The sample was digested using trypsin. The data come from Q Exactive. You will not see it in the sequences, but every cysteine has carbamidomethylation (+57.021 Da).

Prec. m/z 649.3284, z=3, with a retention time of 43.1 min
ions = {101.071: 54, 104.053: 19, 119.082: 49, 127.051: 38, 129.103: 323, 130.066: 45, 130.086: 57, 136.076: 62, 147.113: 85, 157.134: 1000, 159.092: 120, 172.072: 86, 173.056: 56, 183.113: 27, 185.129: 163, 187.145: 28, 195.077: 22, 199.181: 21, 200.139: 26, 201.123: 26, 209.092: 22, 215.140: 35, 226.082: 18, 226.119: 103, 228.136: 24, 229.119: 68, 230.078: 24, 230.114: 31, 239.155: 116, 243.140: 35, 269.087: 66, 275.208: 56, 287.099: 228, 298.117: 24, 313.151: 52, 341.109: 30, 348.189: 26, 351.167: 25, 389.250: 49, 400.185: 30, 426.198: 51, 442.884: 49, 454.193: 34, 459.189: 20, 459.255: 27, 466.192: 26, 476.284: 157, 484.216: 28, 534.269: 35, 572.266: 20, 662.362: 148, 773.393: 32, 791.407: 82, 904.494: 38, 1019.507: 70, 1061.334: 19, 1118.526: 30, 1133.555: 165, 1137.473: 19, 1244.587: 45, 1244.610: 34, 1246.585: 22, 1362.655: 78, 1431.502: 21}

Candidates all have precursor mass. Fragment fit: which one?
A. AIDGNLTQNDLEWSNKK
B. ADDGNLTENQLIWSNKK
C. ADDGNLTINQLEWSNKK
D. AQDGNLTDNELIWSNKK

Selected: A, AIDGNLTQNDLEWSNKK. Count of matched b and y ions: 11 for A, 5 for B, 7 for C and 5 for D.

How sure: 0.99
Peak annotations:
imm Q 101.071
y1-H2O 129.103
y1-NH3 130.086
y1 147.113
a2 157.134
imm W 159.092
internal GN 172.072
internal DG 173.056
b2 185.129
internal LT-CO 187.145
internal NL-CO 200.139
internal ID-CO 201.123
internal LT 215.140
internal NL 228.136
internal ID 229.119
internal ND 230.078
internal TQ 230.114
y2 275.208
internal DGN 287.099
y3 389.250
internal IDGN 400.185
b5-NH3 454.193
y4-NH3 459.255
y4 476.284
y5 662.362
y6-H2O 773.393
y6 791.407
y7 904.494
y8 1019.507
y9 1133.555
y10-NH3 1244.587
y11 1362.655